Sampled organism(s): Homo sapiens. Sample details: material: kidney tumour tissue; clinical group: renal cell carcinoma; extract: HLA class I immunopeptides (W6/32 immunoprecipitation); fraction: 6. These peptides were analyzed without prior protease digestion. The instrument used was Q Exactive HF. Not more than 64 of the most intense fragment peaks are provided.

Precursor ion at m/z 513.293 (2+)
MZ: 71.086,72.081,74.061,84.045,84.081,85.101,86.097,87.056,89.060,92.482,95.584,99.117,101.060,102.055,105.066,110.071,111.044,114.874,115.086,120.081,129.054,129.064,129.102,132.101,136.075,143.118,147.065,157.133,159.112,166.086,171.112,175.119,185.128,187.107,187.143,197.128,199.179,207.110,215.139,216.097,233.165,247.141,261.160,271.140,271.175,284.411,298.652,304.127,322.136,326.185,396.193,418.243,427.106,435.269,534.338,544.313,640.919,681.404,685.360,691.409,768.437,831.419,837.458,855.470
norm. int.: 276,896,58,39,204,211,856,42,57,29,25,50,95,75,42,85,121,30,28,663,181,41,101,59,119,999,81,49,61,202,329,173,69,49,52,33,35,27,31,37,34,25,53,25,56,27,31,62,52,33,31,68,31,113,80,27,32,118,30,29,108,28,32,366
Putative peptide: AVSSFVFLR (prob. 0.99)
Formula: C49H76N12O12
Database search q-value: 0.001
Species: Homo sapiens
Stretches of unproven order: A1-V2, F7-L8
Matched peaks: 72.081 (imm. V); 86.097 (imm. L/I); 120.081 (imm. F); 143.118 (a2); 159.112 (internal VS-CO); 171.112 (b2); 175.119 (y1); 187.107 (internal VS); 233.165 (internal FL-CO); 247.141 (internal FV); 261.160 (internal FL); 271.175 (y2-NH3); 304.127 (internal SSF-H2O); 322.136 (internal SSF); 418.243 (y3-NH3); 435.269 (y3); 534.338 (y4); 681.404 (y5); 768.437 (y6); 837.458 (y7-H2O); 855.470 (y7)